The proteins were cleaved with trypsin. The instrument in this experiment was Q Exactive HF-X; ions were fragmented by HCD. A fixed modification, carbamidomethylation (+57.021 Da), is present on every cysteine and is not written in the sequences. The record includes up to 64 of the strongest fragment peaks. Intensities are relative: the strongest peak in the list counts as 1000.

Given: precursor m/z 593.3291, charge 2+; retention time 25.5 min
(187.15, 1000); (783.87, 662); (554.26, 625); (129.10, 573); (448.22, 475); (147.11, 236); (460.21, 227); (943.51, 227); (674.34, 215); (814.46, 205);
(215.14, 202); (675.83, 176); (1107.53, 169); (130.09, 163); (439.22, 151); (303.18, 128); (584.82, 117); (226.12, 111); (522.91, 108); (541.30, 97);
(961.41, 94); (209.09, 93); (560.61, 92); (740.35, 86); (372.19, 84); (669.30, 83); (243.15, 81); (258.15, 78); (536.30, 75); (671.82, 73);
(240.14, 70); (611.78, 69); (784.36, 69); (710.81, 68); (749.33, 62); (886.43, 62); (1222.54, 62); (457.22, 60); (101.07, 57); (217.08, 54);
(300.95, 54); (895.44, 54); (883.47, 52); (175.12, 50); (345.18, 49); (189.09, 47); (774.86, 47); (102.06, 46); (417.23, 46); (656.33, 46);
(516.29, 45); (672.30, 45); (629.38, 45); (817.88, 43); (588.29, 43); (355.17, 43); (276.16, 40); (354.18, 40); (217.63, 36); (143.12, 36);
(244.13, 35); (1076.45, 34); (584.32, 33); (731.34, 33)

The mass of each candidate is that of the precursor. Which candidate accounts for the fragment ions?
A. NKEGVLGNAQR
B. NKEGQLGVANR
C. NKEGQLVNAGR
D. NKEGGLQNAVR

C; NKEGQLVNAGR.

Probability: 0.99
Peaks accounted for: y1 (175.12), y3 (303.18), y4 (417.23), y5 (516.29), y6 (629.38), y8 (814.46), y9 (943.51), y10^2 (536.30), b2 (243.15), b3 (372.19), b8 (883.47), b2-NH3 (226.12), b3-H2O (354.18), b3-NH3 (355.17), precursor-H2O^2 (584.32), precursor-NH3^2 (584.82), Q immonium (101.07), E immonium (102.06)